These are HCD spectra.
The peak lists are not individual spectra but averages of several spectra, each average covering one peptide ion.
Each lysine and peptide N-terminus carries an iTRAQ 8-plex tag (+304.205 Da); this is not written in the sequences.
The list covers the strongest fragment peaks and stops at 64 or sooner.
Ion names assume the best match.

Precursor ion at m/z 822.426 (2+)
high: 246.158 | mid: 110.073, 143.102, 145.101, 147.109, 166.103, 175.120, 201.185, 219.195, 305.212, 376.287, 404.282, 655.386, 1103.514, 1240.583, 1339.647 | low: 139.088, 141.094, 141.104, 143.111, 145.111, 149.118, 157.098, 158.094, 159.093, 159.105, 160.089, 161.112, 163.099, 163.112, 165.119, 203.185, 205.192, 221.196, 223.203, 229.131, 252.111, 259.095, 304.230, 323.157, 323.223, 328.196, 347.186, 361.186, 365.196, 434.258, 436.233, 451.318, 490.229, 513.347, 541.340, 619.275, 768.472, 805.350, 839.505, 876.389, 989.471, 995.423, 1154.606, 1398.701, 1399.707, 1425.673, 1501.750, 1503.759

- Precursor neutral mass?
  That works out to 1642.837 Da: (m/z − 1.00728) × 2.

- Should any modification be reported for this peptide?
  Nope.

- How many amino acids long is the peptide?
  The peptide is 11 residues long.

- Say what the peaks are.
  - y1+, 175.120
- y2+, 246.158
- y3+, 361.186
- y4+, 490.229
- y5+, 619.275
- y6+, 805.350
- y7+, 876.389
- y8+, 989.471
- y9+, 1103.514
- y10+, 1240.583
- b1+, 404.282
- b2+, 541.340
- b3+, 655.386
- b4+, 768.472
- b5+, 839.505
- b9+, 1398.701
- y1-NH3+, 158.094
- y2-NH3+, 229.131
- a1+, 376.287
- a2+, 513.347
- internal HN, 252.111
- internal EE, 259.095
- internal HNL, 365.196
- internal HNLA, 436.233
- imm H, 110.073
- imm W, 159.093
- tag ion, 305.212
- b9+ 13C, 1399.707

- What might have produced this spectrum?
  VHNLAWEEDAR
Confidence: very high, 99%
Alternatives: n/a

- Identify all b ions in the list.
  b1, b2, b3, b4, b5 and b9.